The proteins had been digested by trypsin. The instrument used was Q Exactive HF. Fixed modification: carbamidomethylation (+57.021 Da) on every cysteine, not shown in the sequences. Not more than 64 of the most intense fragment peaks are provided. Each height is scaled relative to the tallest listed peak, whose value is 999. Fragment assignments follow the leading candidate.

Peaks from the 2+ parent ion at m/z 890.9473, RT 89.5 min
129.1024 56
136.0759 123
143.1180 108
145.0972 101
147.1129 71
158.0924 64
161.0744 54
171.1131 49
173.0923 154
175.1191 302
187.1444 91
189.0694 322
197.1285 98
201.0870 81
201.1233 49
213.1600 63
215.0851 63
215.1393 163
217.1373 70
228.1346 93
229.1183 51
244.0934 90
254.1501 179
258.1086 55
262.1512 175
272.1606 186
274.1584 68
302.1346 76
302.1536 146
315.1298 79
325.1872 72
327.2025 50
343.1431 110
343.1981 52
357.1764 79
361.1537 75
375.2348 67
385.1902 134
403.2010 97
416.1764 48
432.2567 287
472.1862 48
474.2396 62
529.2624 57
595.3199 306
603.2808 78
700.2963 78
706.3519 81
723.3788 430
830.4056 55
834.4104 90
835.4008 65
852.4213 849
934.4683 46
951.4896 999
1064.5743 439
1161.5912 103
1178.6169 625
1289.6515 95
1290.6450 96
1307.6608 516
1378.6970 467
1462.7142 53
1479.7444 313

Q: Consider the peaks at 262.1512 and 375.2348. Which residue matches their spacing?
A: Gap: 113.0836 | Match: leucine or isoleucine (L/I) | Residue mass: 113.0841

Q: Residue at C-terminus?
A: The residue is arginine (R).

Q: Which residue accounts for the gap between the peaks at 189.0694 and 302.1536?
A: They sit 113.0842 apart, and that matches leucine or isoleucine (L/I) (residue mass 113.0841).

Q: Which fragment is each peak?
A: Imm-Y 136.0759; internal GI-CO 143.1180; internal TA-CO 145.0972; y1-NH3 158.0924; a2 161.0744; internal GI 171.1131; internal TA 173.0923; y1 175.1191; internal IT-CO 187.1444; b2 189.0694; internal IT-H2O 197.1285; internal AE 201.0870; internal IS 201.1233; internal LV 213.1600; internal IT 215.1393; internal NL 228.1346; internal VE 229.1183; internal EN 244.0934; internal GIT-H2O 254.1501; internal EQ 258.1086; y2 262.1512; internal GIT 272.1606; a3 274.1584; internal TAE 302.1346; b3 302.1536; internal AEN 315.1298; internal NLV 327.2025; internal GITA 343.1981; internal ENL 357.1764; y3 375.2348; b4-H2O 385.1902; b4 403.2010; internal TAEN 416.1764; y4 432.2567; b5 474.2396; y5 595.3199; b6 603.2808; b7-NH3 700.2963; y6-NH3 706.3519; y6 723.3788; b8 830.4056; y7-H2O 834.4104; y7-NH3 835.4008; y7 852.4213; y8-NH3 934.4683; y8 951.4896; y9 1064.5743; y10-NH3 1161.5912; y10 1178.6169; y11-H2O 1289.6515; y11-H2O M+1 1290.6450; y11 1307.6608; y12 1378.6970; y13-NH3 1462.7142; y13 1479.7444

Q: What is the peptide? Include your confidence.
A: MGITAENLVEQYGISR (99%)

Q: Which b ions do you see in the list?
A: b2, b3, b4, b5, b6 and b8.

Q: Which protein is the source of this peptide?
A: Probable acetyl-CoA acyltransferase (SAV0354, Q99WM3), residues 157 to 172.

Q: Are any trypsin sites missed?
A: Missed sites: 0.